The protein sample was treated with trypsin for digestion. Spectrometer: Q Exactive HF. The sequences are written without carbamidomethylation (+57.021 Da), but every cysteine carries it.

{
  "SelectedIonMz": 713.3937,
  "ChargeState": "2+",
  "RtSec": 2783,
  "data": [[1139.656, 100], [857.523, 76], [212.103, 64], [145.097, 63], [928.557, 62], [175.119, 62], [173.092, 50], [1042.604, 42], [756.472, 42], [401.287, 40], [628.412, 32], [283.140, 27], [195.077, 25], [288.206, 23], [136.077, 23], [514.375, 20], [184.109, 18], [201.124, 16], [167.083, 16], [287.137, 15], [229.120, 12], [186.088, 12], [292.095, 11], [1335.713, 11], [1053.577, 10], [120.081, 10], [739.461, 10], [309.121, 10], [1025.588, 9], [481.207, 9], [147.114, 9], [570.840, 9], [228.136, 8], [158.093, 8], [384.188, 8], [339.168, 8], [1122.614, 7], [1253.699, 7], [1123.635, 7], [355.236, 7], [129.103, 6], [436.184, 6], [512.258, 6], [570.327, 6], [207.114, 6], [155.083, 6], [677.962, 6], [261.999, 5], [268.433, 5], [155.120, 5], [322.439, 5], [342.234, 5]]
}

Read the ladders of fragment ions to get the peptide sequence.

The neutral mass of the precursor (m/z 713.3937, 2+) is 1424.773 Da.

y ions in order from the C-terminus, measured from water plus a proton (19.018):
y1 175.119: +156.101 = R
y2 288.206: +113.087 = L/I
y3 401.287: +113.081 = L/I
y4 514.375: +113.088 = L/I
y5 628.412: +114.037 = N
y6 756.472: +128.060 = Q
y7 857.523: +101.051 = T
y8 928.557: +71.034 = A
y9 1042.604: +114.047 = N
y10 1139.656: +97.052 = P
y11 1253.699: +114.043 = N
The last y ion falls 172.08 short of MH+, which corresponds to a gap (could be A + T, in either order)

Start at 1.007 (a proton) and follow the b series from the N-terminus:
b2 173.092: +172.085 = a gap (could be A + T, in either order)
b3 287.137: +114.045 = N
b4 384.188: +97.051 = P

Partial sequence: [gap 172.085]NPNATQNLLLR. I and L are not distinguished.

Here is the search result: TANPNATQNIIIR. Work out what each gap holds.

172.085 Da is TA, whose residues add up to 172.085.
The whole peptide comes to 1424.774 Da, against 1424.773 measured.

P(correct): 99%
Identified fragments: a_2 = 145.10, b_2-H2O = 155.08, y_1-NH3 = 158.09, b_2 = 173.09, y_1 = 175.12, internal-NP-CO = 184.11, internal-AN = 186.09, internal-NP = 212.10, internal-NI = 228.14, internal-ANP = 283.14, b_3 = 287.14, y_2 = 288.21, b_4 = 384.19, y_3 = 401.29, b_5-NH3 = 481.21, y_4 = 514.38, y_10^2 = 570.33, y_5 = 628.41, y_6 = 756.47, y_7 = 857.52, y_8 = 928.56, y_9 = 1042.60, y_10 = 1139.66, y_11 = 1253.70